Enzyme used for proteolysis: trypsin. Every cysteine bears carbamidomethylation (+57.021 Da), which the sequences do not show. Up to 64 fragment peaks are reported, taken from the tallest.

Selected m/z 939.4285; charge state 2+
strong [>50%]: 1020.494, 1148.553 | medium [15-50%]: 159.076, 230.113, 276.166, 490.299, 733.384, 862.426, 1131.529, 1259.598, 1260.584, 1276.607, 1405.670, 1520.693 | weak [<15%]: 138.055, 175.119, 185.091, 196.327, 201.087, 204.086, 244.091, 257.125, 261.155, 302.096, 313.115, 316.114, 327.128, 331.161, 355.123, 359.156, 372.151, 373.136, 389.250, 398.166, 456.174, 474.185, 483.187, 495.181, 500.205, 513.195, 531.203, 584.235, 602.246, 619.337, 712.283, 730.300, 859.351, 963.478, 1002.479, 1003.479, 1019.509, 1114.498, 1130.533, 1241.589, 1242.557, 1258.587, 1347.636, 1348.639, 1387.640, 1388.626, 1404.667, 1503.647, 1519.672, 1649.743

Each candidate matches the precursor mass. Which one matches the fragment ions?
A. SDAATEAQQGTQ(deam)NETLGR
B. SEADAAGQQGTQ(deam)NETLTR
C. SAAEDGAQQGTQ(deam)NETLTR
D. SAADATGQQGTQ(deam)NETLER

SAAEDGAQQGTQ(deam)NETLTR (C). b and y ions matched to peaks: 1 for A, 15 for B, 20 for C and 3 for D.

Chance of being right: 0.95
Alternative assignments: SAAEDGAQQGTQN(deam)ETLTR, 0.05
Explained peaks for the first candidate: b(2) = 159.076 | y(1) = 175.119 | internal AE = 201.087 | b(3) = 230.113 | internal Q(deam)N = 244.091 | internal QQ = 257.125 | y(2) = 276.166 | internal EDG = 302.096 | internal AED = 316.114 | a(4) = 331.161 | internal Q(deam)NE-H2O = 355.123 | b(4) = 359.156 | internal DGAQ = 372.151 | internal Q(deam)NE = 373.136 | y(3) = 389.250 | b(5)-H2O = 456.174 | b(5) = 474.185 | y(4) = 490.299 | b(6)-H2O = 513.195 | b(6) = 531.203 | b(7)-H2O = 584.235 | b(7) = 602.246 | y(5) = 619.337 | b(8)-H2O = 712.283 | b(8) = 730.300 | y(6) = 733.384 | y(7) = 862.426 | y(8) = 963.478 | y(9)-H2O = 1002.479 | y(9) = 1020.494 | y(10)-H2O = 1130.533 | y(10)-NH3 = 1131.529 | y(10) = 1148.553 | y(11)-NH3 = 1259.598 | y(11) = 1276.607 | y(12) = 1347.636 | y(13)-NH3 = 1387.640 | y(13) = 1404.667